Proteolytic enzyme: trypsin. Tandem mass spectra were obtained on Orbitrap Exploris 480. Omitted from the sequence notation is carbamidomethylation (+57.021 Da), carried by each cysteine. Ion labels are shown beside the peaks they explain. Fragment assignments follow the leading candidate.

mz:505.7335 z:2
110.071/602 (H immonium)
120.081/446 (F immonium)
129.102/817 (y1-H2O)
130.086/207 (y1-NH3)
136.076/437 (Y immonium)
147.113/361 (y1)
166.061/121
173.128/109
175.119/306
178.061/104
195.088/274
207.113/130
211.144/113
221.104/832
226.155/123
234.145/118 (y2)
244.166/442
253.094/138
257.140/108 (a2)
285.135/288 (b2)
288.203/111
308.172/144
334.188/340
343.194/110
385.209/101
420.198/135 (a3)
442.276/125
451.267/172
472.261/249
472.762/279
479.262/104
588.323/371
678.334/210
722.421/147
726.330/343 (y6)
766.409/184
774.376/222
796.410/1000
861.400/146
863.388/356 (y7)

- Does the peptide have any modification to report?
  Modifications to report: none.

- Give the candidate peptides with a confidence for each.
  FHYDDVSK, 0.99